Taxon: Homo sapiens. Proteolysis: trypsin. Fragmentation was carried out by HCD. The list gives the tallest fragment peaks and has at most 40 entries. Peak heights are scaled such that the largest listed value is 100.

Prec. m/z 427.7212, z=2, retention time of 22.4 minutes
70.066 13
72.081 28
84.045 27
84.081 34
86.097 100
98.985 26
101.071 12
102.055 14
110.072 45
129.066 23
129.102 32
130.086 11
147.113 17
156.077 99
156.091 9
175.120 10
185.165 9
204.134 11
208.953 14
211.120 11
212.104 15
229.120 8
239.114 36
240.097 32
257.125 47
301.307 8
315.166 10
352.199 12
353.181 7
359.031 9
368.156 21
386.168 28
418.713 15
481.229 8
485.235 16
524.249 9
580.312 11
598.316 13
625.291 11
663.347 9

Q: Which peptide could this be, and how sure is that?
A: QQLVETH, firm

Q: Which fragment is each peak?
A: y1 at 156.077; y3 at 386.168; y4 at 485.235; b2 at 257.125; b5 at 598.316; y3-18 at 368.156; b2-18 at 239.114; b2-17 at 240.097; b3-18 at 352.199; b3-17 at 353.181; b5-18 at 580.312; a1 at 101.071; precursor-18^2+ at 418.713; int. VE at 229.120; imm(V) at 72.081; imm(E-18) at 84.045; imm(L/I) at 86.097; imm(E) at 102.055; imm(H) at 110.072

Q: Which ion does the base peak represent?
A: m/z 86.097 is due to imm(L/I), that is, the immonium ion of leucine or isoleucine.